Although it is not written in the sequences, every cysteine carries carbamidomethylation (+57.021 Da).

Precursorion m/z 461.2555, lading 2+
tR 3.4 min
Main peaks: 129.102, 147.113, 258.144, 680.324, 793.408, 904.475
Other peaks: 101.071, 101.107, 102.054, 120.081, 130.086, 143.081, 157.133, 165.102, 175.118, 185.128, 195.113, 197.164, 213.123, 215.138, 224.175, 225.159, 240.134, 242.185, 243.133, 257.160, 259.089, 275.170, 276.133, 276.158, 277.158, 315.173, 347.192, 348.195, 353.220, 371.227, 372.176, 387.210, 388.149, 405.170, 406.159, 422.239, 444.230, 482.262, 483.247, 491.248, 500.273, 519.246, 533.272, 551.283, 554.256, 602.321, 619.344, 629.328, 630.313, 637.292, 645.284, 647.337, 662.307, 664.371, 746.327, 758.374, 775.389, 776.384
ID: KLEEFQK, confident, 99%
Modified residues: none | Calculated mass: 920.4967 Da | Error: -0.3 ppm | Matched intensity: 75% | Bonds covered: 6 of 6 | Measured neutral mass: 920.496 Da | Order taken from the database: none
Marked peaks:
immonium Q 101.071
a1 101.107
immonium E 102.054
immonium F 120.081
y1-H2O 129.102
y1-NH3 130.086
y1 147.113
internal LE-CO 215.138
b2-H2O 224.175
b2-NH3 225.159
b2 242.185
internal LE 243.133
y2-H2O 257.160
y2-NH3 258.144
y2 275.170
internal FQ 276.133
b3-H2O 353.220
b3 371.227
internal LEE 372.176
internal EEF-H2O 388.149
internal EEF 406.159
y3 422.239
b4-H2O 482.262
b4-NH3 483.247
b4 500.273
internal LEEF 519.246
y4-H2O 533.272
y4 551.283
a5 619.344
b5-H2O 629.328
b5-NH3 630.313
b5 647.337
y5-H2O 662.307
y5 680.324
b6-NH3 758.374
b6 775.389
y6-NH3 776.384
y6 793.408

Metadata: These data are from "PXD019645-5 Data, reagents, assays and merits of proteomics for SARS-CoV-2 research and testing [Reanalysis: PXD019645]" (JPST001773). The peptides come from proteins digested with trypsin. Instrument = Orbitrap Fusion Lumos.